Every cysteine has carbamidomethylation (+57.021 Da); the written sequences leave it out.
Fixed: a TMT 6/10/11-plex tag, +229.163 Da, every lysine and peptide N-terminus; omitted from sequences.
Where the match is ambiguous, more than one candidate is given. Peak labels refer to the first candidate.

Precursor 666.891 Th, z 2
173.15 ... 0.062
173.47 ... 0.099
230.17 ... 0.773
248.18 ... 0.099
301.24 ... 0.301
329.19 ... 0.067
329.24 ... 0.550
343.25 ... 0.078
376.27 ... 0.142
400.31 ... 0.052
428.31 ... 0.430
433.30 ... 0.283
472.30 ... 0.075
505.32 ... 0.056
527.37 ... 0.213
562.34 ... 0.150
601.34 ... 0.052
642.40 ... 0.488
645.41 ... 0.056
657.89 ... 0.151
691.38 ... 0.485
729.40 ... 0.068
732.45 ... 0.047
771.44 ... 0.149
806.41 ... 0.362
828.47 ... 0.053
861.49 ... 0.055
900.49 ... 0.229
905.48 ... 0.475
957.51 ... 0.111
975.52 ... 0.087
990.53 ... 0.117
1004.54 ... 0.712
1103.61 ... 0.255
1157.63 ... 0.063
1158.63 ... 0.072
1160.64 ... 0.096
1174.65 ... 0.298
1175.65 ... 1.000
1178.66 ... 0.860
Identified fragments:
y1: 376.27
y2: 433.30
y3: 562.34
y4: 691.38
y5: 806.41
y6: 905.48
y7: 1004.54
b1: 329.24
b2: 428.31
b3: 527.37
b4: 642.40
b5: 771.44
b6: 900.49
b7: 957.51
a1: 301.24
a2: 400.31
precursor-18(2+): 657.89
intact tag: 230.17
Candidates, best first:
#1 VVVDEEGK: 0.99
Modified residues: only the fixed ones; Monoisotopic mass: 1331.7702 Da; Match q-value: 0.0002

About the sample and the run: Taxonomy: Thermochaetoides thermophila. Conditions of this sample: strain: CGMCC 3.17990; material: mycelium; medium: CCM medium; time: 3 days growth; temperature: 30, 50 and 55 °C mixed in one TMT set; fraction: 3. For digestion, trypsin was used. Mass spectrometer Q Exactive Plus, fragmentation HCD.